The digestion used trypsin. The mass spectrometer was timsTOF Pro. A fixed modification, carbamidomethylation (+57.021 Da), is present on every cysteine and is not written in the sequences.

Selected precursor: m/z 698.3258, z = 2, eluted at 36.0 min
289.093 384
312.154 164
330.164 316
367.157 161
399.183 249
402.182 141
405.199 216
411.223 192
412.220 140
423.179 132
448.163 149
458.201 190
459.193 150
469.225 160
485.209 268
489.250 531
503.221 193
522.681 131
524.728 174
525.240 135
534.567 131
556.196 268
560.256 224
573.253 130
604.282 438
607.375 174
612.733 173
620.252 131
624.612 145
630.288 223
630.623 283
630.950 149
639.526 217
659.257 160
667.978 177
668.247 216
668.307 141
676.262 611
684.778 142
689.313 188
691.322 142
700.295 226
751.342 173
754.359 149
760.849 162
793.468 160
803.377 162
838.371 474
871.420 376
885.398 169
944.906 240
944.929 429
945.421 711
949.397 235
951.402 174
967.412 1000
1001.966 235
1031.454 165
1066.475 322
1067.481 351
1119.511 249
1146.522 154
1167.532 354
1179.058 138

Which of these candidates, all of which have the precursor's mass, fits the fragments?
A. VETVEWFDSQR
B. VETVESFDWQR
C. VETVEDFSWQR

B (VETVESFDWQR).

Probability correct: 99%
Peaks accounted for:
b3-H2O: 312.154
b3: 330.164
b4-H2O: 411.223
y3: 489.250
y8-H2O²⁺: 524.728
y8-NH3²⁺: 525.240
y4: 604.282
parent-H2O²⁺: 689.313
y5: 751.342
y6: 838.371
y7-H2O: 949.397
y7: 967.412
y8: 1066.475
y8 isotope: 1067.481
y9: 1167.532